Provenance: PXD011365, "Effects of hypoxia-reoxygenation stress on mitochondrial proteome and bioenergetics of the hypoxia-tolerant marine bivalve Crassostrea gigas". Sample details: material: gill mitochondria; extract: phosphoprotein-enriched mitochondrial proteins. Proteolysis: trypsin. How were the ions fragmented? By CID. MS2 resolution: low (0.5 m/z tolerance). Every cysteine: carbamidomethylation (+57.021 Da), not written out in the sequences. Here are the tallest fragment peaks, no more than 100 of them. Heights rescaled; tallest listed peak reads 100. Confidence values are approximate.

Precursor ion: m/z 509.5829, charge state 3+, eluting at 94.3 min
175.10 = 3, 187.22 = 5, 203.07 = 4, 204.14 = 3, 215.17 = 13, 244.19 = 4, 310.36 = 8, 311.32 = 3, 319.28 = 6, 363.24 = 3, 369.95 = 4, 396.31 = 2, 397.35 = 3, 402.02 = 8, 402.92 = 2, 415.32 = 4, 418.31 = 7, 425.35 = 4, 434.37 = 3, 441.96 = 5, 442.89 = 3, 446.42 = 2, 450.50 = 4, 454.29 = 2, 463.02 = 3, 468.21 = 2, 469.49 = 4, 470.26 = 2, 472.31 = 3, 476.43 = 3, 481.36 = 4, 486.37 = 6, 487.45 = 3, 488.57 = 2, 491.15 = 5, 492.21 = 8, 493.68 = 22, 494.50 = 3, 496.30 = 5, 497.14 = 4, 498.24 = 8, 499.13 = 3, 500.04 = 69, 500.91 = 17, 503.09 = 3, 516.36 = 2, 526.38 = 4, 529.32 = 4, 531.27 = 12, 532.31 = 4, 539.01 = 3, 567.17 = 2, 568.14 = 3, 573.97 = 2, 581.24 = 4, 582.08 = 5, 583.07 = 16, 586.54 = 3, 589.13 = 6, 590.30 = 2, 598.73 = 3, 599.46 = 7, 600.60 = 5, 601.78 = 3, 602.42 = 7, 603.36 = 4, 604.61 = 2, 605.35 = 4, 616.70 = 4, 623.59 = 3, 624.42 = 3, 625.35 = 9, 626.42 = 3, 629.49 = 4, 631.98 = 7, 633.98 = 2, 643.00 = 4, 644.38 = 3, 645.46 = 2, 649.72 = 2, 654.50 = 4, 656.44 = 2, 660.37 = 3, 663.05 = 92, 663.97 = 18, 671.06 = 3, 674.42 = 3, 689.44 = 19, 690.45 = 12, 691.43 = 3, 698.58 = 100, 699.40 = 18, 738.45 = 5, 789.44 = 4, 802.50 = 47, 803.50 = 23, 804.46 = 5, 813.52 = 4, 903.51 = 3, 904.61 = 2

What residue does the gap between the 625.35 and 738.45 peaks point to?
Observed difference: 113.10. Matching residue: leucine or isoleucine (L/I). Residue mass: 113.08.

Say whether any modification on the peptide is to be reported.
The answer is no.

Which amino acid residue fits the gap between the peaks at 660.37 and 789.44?
They sit 129.07 apart, and that matches glutamate (E) (residue mass 129.04).

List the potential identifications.
MACLLAELEDHPK
Estimated confidence: 0.99

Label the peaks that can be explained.
244.19,y_2
496.30,y_4
625.35,y_5
738.45,y_6
583.07,y_10^2
663.05,y_11^2
698.58,y_12^2
203.07,b_2
660.37,b_6
789.44,b_7
689.44,y_12-H2O^2
626.42,y_5+i

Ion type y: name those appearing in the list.
y2, y4, y5, y6, y10, y11 and y12.